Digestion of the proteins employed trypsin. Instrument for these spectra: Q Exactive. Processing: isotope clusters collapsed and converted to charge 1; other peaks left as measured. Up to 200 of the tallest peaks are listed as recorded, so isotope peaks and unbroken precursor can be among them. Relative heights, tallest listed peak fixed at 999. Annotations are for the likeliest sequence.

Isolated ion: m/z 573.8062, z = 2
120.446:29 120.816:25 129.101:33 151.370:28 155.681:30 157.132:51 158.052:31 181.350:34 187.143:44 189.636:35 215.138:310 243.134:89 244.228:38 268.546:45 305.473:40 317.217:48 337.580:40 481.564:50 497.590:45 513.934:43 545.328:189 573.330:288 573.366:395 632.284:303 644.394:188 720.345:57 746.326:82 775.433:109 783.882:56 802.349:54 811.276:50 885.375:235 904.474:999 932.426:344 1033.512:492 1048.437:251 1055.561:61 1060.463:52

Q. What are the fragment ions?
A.
m/z 129.101: y1-H2O
m/z 215.138: a2
m/z 243.134: b2
m/z 317.217: y3
m/z 545.328: y5
m/z 644.394: y6
m/z 775.433: y7
m/z 904.474: y8
m/z 1033.512: y9

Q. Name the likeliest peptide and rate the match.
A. LEEMVVEGLK (confidence 0.99)

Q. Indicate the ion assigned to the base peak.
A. The ion observed at m/z 904.474 is y8. It represents the last 8 residues (EMVVEGLK), charge 1+.

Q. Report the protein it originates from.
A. Protein PLASTID MOVEMENT IMPAIRED 1 (PMI1, Q9C8E6), residues 677 to 686 (other genes whose proteins hold it: 2).

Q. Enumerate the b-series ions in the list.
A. b2.